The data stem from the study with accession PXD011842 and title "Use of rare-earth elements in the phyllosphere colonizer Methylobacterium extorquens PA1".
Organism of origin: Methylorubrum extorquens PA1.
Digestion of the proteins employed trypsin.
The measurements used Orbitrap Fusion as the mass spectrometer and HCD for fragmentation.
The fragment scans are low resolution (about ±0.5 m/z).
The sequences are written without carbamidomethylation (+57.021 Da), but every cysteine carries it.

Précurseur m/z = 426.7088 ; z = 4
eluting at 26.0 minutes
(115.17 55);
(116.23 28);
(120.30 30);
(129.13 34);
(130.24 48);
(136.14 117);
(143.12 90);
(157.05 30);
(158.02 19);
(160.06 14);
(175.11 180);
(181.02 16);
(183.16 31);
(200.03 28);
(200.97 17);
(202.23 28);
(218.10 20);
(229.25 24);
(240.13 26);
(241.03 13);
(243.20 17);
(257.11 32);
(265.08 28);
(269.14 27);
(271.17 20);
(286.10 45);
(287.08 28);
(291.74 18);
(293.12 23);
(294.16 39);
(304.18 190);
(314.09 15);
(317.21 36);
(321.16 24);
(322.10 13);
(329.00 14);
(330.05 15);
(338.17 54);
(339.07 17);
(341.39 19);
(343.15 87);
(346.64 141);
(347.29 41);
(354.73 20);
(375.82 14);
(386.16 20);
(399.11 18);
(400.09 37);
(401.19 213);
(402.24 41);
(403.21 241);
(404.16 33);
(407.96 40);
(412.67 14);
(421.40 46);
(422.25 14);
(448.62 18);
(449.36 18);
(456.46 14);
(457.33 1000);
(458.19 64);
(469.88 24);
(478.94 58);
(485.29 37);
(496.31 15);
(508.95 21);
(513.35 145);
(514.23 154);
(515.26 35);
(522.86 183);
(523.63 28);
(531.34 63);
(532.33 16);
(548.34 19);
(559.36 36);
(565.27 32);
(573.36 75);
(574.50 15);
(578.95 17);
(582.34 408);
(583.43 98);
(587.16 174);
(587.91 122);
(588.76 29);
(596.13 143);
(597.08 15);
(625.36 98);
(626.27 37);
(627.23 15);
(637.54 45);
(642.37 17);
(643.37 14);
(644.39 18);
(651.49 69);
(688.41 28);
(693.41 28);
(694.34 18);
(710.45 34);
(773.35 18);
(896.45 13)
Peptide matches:
#1 REDQRIDMEQVER (99%)
PTMs: none | Theoretical neutral mass: 1702.8057 Da | Precursor mass error: +0.2 ppm | Protein match: Serine hydroxymethyltransferase (glyA, A9VYW6) | Location: 161-173 | Taxon: Methylorubrum extorquens | Precursor neutral mass: 1702.806 Da | Residues the ladder does not order: R1-D3, Q4-D7
Fragment assignments:
mz,ion
129.13,a1
175.11,y1
269.14,b2-17
304.18,y2
401.19,b3
402.24,b3 M+1
403.21,y3
404.16,y3 M+1
457.33,b7(2+)
513.35,y4-18
522.86,b8(2+)
531.34,y4
532.33,y4 M+1
587.16,b9(2+)
651.49,b10(2+)